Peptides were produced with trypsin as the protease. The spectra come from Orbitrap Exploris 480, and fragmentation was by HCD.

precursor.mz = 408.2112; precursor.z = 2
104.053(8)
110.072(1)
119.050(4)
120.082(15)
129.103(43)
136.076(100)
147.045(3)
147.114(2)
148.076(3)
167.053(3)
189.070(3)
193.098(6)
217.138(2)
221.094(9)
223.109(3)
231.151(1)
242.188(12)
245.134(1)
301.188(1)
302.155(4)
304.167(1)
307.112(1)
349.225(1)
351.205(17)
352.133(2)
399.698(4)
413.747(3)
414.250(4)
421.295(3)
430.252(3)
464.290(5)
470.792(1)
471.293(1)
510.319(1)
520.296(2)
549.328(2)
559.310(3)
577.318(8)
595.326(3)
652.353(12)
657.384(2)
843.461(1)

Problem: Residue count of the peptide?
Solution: Residue count: 7.

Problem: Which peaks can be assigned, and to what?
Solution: y2 223.11, y3 351.21, y4 464.29, y5 595.33, y6 652.35, b2 221.09, b3 352.13, a2 193.10, parent-NH3^2 399.70, int(GM) 189.07, int(MI-CO) 217.14, int(IK) 242.19, int(MI) 245.13, int(GMI) 302.16, int(GMIK) 430.25, int(MIKF) 520.30, imm. M 104.05, imm. F 120.08, imm. Y 136.08

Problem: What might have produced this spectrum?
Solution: YGMIKFG (very high)

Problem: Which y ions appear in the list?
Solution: y2, y3, y4, y5 and y6.